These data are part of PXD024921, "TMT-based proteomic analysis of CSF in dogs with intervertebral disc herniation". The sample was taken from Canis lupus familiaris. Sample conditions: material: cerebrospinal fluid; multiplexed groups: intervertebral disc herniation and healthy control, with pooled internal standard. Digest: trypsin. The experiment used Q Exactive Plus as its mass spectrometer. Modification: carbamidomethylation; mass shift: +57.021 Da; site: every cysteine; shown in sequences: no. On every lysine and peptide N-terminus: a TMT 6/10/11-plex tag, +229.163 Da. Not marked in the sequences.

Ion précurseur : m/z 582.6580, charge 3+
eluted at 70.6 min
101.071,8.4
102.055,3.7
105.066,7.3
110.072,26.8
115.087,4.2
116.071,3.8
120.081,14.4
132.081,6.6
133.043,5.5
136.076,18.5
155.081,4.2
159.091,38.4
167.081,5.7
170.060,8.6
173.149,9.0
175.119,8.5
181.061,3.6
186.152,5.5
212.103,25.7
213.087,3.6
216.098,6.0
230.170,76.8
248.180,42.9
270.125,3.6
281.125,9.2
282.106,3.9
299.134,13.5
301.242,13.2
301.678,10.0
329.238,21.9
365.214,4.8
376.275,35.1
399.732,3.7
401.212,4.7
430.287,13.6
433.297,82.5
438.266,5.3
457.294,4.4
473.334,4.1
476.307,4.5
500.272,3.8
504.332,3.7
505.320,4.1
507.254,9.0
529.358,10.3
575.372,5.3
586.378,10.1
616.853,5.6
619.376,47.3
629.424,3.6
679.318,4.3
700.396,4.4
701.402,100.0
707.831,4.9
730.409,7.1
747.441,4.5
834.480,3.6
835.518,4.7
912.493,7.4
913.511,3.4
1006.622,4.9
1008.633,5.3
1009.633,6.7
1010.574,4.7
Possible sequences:
1) VTVGDPNSQWGK (prob. 99%)
Molecular formula: C72[13C]8H126N18[15N]2O23 | Protein: Complement C2 (C2, A0A8I3NQQ5) | Residues: 555-566 | Protein's organism: Canis lupus | Observed mass: 1744.952 Da | Residues the ladder does not order: P6-N7
Identified fragments: 376.275 is y1 +K; 433.297 is y2 +G; 619.376 is y3 +W; 747.441 is y4 +Q; 329.238 is b1 +V; 430.287 is b2 +T; 529.358 is b3 +V; 586.378 is b4 +G; 701.402 is b5 +D; 912.493 is b7 +PN; 301.678 is y3-NH3²⁺; 730.409 is y4-NH3; 301.242 is a1; 212.103 is internal-PN; 213.087 is internal-DP; 216.098 is internal-SQ; 281.125 is internal-PNS-H2O; 299.134 is internal-PNS; 101.071 is imm(Q); 159.091 is imm(W); 230.170 is whole tag